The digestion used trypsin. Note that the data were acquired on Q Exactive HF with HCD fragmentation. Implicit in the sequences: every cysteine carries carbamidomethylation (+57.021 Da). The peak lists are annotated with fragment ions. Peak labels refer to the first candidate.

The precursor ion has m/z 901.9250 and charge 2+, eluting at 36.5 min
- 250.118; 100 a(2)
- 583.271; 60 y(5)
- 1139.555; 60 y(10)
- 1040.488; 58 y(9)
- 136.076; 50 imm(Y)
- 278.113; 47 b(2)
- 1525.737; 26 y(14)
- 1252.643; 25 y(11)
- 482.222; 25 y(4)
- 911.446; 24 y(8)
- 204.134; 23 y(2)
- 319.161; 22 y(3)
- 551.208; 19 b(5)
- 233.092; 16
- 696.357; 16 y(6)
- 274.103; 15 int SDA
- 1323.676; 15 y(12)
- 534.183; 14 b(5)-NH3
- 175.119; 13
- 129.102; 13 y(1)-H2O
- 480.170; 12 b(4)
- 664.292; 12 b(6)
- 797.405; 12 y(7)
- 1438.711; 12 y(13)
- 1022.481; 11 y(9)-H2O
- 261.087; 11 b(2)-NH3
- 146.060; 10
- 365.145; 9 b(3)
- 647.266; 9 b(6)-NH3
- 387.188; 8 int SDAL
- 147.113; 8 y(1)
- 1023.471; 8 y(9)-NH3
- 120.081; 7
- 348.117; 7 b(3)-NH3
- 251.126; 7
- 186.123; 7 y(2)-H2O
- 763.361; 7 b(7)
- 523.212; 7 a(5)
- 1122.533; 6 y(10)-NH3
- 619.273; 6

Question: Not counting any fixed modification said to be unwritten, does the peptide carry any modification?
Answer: No, nothing to report.

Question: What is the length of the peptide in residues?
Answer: A total of 16 residues.

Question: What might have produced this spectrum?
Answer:
  NYSDALVENTITYDGK | 99%

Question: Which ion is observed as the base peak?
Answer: It is a(2) at m/z 250.118: the first 2 residues (NY), charge 1+, minus CO.

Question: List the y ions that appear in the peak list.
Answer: y1, y2, y3, y4, y5, y6, y7, y8, y9, y10, y11, y12, y13 and y14.

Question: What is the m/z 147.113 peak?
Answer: The identity of the m/z 147.113 peak is y(1): the last residue (K), charge 1+.

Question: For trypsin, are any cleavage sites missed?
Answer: Zero missed sites.